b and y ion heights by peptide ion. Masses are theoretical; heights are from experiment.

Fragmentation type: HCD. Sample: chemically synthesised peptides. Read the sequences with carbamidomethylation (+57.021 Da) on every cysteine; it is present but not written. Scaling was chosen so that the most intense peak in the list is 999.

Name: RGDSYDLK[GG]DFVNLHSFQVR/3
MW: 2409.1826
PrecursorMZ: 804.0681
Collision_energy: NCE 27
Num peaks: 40
175.119 160 y1
329.157 170 b3
387.206 330 y6²⁺
402.246 50 y3
443.748 70 y7²⁺
500.770 230 y8²⁺
525.254 60 b8²⁺
549.314 170 y4
550.304 160 y9²⁺
579.252 60 b5
582.768 60 b9²⁺
623.838 529 y10²⁺
636.346 689 y5
656.302 130 b10²⁺
681.352 80 y11²⁺
694.279 400 b6
705.836 120 b11²⁺
762.857 70 b12²⁺
773.405 999 y6
802.421 110 y12²⁺
807.363 509 b7
819.400 200 b13²⁺
858.963 190 y13²⁺
886.489 310 y7
887.929 360 b14²⁺
916.476 80 y14²⁺
931.445 170 b15²⁺
1000.532 789 y8
1041.524 80 y16²⁺
1049.501 120 b8
1069.009 80 b17²⁺
1099.601 220 y9
1118.543 130 b18²⁺
1164.528 390 b9
1246.669 120 y10
1311.596 100 b10
1361.696 150 y11
1410.665 80 b11
1524.708 50 b12
1637.792 60 b13

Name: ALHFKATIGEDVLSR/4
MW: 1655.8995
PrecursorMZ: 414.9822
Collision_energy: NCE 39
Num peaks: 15
175.119 579 y1
185.128 40 b2
188.121 30 y3²⁺
262.151 859 y2
322.187 360 b3
375.235 999 y3
469.256 90 b4
474.303 60 y4
589.330 20 y5
592.309 10 b11²⁺
597.351 30 b5
668.388 30 b6
698.385 20 b13²⁺
769.436 40 b7
882.520 10 b8

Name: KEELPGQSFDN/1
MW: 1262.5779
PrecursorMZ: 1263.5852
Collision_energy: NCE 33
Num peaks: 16
248.088 30 y2
258.145 40 b2
387.187 30 b3
395.156 20 y3
482.188 40 y4
500.271 110 b4
597.324 40 b5
610.247 20 y5
654.346 40 b6
667.268 20 y6
764.321 999 y7
782.404 120 b7
869.436 60 b8
877.405 90 y8
1016.505 40 b9
1131.532 100 b10

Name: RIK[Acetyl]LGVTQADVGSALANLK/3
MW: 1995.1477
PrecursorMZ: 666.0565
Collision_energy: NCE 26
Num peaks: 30
147.113 50 y1
260.197 30 y2
270.192 10 b2
305.705 20 b5²⁺
355.240 60 b6²⁺
374.240 90 y3
405.763 180 b7²⁺
440.298 90 b3
445.277 120 y4
469.793 90 b8²⁺
505.311 270 b9²⁺
553.382 130 b4
558.361 140 y5
562.825 260 b10²⁺
610.404 120 b5
612.359 90 b11²⁺
629.398 100 y6
640.870 60 b12²⁺
709.472 599 b6
716.430 220 y7
773.452 999 y8
810.520 240 b7
811.965 10 b16²⁺
872.520 190 y9
938.578 110 b8
987.547 340 y10
1009.615 80 b9
1058.584 200 y11
1124.642 310 b10
1186.643 30 y12

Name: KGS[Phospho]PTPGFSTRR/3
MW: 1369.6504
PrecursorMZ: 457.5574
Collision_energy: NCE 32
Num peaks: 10
175.119 260 y1
186.124 250 b2
333.688 30 y5²⁺
353.122 50 b3
362.198 30 y6²⁺
410.725 709 y7²⁺
461.249 170 y8²⁺
509.775 999 y9²⁺
519.300 50 y4
820.442 190 y7

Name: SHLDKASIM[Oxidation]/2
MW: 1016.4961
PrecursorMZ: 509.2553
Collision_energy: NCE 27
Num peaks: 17
166.053 480 y1
225.098 999 b2
279.137 70 y2
338.182 220 b3
366.169 30 y3
370.190 30 b7²⁺
426.732 70 b8²⁺
437.206 50 y4
453.209 60 b4
465.739 330 y8²⁺
565.301 50 y5
581.304 40 b5
652.341 80 b6
680.328 360 y6
739.373 90 b7
793.412 989 y7
852.457 210 b8